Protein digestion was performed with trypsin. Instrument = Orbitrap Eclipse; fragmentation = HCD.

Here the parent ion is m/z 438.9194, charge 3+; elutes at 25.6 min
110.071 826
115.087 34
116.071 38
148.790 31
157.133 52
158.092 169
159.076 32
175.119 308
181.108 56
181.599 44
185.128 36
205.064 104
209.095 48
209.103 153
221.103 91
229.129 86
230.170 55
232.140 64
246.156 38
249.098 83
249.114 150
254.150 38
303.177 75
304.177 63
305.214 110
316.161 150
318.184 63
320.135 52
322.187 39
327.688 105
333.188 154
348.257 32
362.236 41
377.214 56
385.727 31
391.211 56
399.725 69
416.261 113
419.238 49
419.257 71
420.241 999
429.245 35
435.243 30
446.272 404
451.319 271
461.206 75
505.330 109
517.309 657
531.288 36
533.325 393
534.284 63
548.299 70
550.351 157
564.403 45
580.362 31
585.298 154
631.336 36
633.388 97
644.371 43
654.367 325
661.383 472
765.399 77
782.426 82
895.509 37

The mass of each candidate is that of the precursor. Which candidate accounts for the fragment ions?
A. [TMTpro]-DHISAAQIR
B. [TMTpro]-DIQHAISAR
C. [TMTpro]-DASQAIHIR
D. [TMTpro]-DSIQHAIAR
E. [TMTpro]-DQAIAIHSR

Answer: B ([TMTpro]-DIQHAISAR). How many b and y ions does each candidate match? 4 for A, 14 for B, 3 for C, 4 for D and 4 for E.

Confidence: almost certain, 99%
Fragment ions: 110.071 is immonium H; 157.133 is int(AI-CO); 158.092 is y1-NH3; 159.076 is int(SA); 175.119 is y1; 181.108 is int(HA-CO); 185.128 is int(AI); 209.103 is int(HA); 229.129 is y2-NH3; 246.156 is y2; 305.214 is tag ion; 316.161 is y3-NH3; 322.187 is int(HAI); 327.688 is y6^2+; 333.188 is y3; 391.211 is b4-NH3^2+; 399.725 is b4^2+; 420.241 is b1; 429.245 is y4-NH3; 435.243 is b5^2+; 446.272 is y4; 505.330 is a2; 517.309 is y5; 533.325 is b2; 633.388 is a3; 654.367 is y6; 661.383 is b3; 765.399 is y7-NH3; 782.426 is y7; 895.509 is y8